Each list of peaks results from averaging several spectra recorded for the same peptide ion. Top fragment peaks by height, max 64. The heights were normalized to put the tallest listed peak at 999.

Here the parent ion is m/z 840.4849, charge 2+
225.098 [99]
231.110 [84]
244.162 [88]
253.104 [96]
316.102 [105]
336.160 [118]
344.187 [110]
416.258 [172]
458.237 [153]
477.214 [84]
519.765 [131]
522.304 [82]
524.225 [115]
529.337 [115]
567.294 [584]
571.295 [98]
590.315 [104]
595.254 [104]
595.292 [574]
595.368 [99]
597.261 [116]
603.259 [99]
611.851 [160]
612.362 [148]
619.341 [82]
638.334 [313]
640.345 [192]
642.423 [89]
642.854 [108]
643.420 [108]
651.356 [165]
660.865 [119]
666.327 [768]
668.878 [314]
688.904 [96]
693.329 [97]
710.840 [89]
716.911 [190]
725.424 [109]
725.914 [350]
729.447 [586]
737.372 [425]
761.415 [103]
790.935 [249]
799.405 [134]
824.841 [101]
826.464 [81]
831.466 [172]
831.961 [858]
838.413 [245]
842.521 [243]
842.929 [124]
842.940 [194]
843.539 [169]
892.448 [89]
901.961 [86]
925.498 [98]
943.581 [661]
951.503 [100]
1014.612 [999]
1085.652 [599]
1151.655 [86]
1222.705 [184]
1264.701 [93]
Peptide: VMINHAATISLLQLR
Confidence in the match: very strong, 99%
Calculated monoisotopic mass: 1678.9552 Da
Intensity explained: 70%
Ion assignments:
y3 416.258
y4 529.337
y5 642.423
y6 729.447
y7 842.521
y8 943.581
y9 1014.612
y10 1085.652
y11 1222.705
y11 2+ 611.851
y12 2+ 668.878
y13 2+ 725.424
y14 2+ 790.935
b2 231.110
b3 344.187
b4 458.237
b5 595.292
b6 666.327
b7 737.372
b8 838.413
b9 951.503
b10 2+ 519.765
b12 1264.701
y13-NH3 2+ 716.911
b11-H2O 2+ 567.294
a6 638.334
parent-H2O 2+ 831.466
parent-NH3 2+ 831.961
y11 2+ 13C 612.362

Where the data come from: Origin (species): Zea mays. These are CID spectra.